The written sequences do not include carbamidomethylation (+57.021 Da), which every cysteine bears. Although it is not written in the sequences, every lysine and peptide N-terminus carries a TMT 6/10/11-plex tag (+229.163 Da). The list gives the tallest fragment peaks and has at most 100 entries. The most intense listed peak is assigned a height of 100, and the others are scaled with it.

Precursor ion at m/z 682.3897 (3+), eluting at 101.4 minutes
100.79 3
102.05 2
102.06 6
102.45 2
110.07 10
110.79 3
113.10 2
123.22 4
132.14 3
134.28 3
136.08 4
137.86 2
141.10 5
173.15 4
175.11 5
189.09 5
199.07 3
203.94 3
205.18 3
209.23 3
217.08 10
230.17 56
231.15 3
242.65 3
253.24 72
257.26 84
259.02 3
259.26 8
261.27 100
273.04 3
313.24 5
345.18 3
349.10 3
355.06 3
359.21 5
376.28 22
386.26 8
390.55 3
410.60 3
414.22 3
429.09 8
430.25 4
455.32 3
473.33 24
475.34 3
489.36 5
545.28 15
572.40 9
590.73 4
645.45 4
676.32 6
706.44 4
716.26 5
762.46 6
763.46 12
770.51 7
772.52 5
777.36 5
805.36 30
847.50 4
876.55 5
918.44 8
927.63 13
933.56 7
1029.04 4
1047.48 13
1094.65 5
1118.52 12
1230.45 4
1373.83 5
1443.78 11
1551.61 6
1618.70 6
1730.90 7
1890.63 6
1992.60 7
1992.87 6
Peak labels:
- y1 +K, 376.28
- y2 +P, 473.33
- y4 +PK, 927.63
- b2 +AE, 430.25
- b3 +D, 545.28
- b4 +M, 676.32
- b5 +E, 805.36
- b6 +I, 918.44
- b7 +E, 1047.48
- b8 +A, 1118.52
- a5, 777.36
- imm(E), 102.06
- tag ion, 230.17
Proposed peptides:
* AEDMEIEAPKPK 0.99
Modifications: only the fixed ones
Calculated monoisotopic mass: 2044.1483 Da
Backbone bonds with an ion: 9 of 11
From protein: UBC core domain-containing protein (MGAL_10B037495, A0A8B6EK71)
Protein positions: 612-623
Taxon: Mytilus galloprovincialis
Precursor neutral mass: 2044.147 Da
Residues the ladder does not order: A1-E2, P9-K10

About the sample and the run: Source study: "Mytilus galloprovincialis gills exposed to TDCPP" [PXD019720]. Origin (species): Mytilus galloprovincialis. Experimental condition: run type: fraction series; material: gills; mixed conditions: control, solvent control (acetone) and TDCPP 10 µg/L at 7 and 28 days; extract: high pH reversed-phase peptide fraction; fraction: fraction 4. Digestion of the proteins employed trypsin. Measurements were performed with LTQ Orbitrap Elite as the instrument.